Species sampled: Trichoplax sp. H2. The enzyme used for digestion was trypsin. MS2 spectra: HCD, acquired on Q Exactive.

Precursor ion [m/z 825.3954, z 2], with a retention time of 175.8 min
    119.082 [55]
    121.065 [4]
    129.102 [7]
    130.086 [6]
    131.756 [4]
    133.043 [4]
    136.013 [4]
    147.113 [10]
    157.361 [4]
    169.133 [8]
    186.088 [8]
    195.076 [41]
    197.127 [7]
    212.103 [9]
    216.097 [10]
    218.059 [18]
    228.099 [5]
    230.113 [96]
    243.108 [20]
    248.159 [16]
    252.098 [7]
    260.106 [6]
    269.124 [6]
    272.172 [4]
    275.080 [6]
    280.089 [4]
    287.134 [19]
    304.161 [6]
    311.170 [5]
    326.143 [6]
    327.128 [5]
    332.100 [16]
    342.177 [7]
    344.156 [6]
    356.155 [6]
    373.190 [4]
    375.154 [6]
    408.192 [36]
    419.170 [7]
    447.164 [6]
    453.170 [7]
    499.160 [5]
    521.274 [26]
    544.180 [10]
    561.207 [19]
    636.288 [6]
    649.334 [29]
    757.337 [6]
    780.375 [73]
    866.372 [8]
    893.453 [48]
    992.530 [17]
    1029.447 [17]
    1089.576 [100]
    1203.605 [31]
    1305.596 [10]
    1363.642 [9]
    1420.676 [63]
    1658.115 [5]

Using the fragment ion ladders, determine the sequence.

The precursor at m/z 825.3954 with charge 2+ has a neutral mass of 1648.776 Da.

The y-ion series, read from the C-terminus, with a start of 19.018 (water plus a proton):
y1 147.113: +128.095 = K
y2 248.159: +101.046 = T
y3 408.192: +160.033 = C(+57.02)
y4 521.274: +113.082 = L/I
y5 649.334: +128.060 = Q
y6 780.375: +131.041 = M
y7 893.453: +113.078 = L/I
y8 992.530: +99.077 = V
y9 1089.576: +97.046 = P
y10 1203.605: +114.029 = N
y11 1363.642: +160.037 = C(+57.02)
y12 1420.676: +57.034 = G
Intact peptide (MH+) less the final y ion: 229.11 = a gap that may be Q + T (this step gives no order)

b ions read from the N-terminal end; the starting point is a proton (1.007):
b2 230.113: +229.106 = a gap that may be Q + T (this step gives no order)
b3 287.134: +57.021 = G
b4 447.164: +160.030 = C(+57.02)
b5 561.207: +114.043 = N
b7 757.337: +196.130 = a gap that may be P + V (this step gives no order)

What the steps support is [229.106]GC[Carbamidomethyl]NPVLMQLC[Carbamidomethyl]TK; they leave the rest open. I and L are not distinguished.

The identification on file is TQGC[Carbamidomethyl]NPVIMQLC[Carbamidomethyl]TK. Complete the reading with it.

The gap of 229.106 is TQ, calculated 229.106.
Calculated mass 1648.774 Da; observed 1648.776 Da.

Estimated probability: 0.99
Peak assignments: 147.113 -> y1; 248.159 -> y2; 408.192 -> y3; 521.274 -> y4; 649.334 -> y5; 780.375 -> y6; 893.453 -> y7; 992.530 -> y8; 1089.576 -> y9; 1203.605 -> y10; 1363.642 -> y11; 1420.676 -> y12; 230.113 -> b2; 287.134 -> b3; 447.164 -> b4; 561.207 -> b5; 757.337 -> b7; 129.102 -> y1-18; 130.086 -> y1-17; 212.103 -> b2-18; 269.124 -> b3-18; 544.180 -> b5-17; 419.170 -> a4; 169.133 -> int PV-28; 186.088 -> int QG; 197.127 -> int PV; 218.059 -> int GC[Carbamidomethyl]; 260.106 -> int MQ; 275.080 -> int C[Carbamidomethyl]N; 311.170 -> int NPV; 332.100 -> int GC[Carbamidomethyl]N; 373.190 -> int IMQ; 133.043 -> immonium C(cam)